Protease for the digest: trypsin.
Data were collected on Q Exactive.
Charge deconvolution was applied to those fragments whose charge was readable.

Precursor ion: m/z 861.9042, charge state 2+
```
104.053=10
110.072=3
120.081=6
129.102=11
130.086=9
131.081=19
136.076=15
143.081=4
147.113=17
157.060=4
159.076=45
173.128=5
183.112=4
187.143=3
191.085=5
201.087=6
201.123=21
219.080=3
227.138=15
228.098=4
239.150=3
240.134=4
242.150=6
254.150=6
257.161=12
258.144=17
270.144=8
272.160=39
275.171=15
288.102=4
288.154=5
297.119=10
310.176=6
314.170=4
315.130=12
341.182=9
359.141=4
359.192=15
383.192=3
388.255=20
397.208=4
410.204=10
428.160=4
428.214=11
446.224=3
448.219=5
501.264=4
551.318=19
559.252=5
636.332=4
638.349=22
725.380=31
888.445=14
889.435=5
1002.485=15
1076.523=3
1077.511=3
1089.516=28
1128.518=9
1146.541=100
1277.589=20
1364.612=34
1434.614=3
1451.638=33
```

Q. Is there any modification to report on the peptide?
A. Modifications to report: none.

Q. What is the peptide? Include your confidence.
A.
1. SALSSMGSNYSSYLQK | very high, 99%

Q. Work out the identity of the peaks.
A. {"y1": 147.113, "y2": 275.171, "y3": 388.255, "y4": 551.318, "y5": 638.349, "y6": 725.380, "y7": 888.445, "y8": 1002.485, "y9": 1089.516, "y10": 1146.541, "y11": 1277.589, "y12": 1364.612, "y13": 1451.638, "b2": 159.076, "b3": 272.160, "b4": 359.192, "b5": 446.224, "y1-H2O": 129.102, "y1-NH3": 130.086, "y2-H2O": 257.161, "y2-NH3": 258.144, "y13-NH3": 1434.614, "b3-H2O": 254.150, "b4-H2O": 341.182, "b5-H2O": 428.214, "b6-H2O": 559.252, "a2": 131.081, "int. LS-CO": 173.128, "int. LS-H2O": 183.112, "int. SM-CO": 191.085, "int. LS": 201.123, "int. SM": 219.080, "int. LQ": 242.150, "int. LSS-H2O": 270.144, "int. LSS": 288.154, "imm. M": 104.053, "imm. Y": 136.076}

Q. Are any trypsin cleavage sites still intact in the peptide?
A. Count: 0.

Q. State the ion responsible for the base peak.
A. The ion at m/z 1146.541 is y10, corresponding to the last 10 residues (GSNYSSYLQK), charge 1+.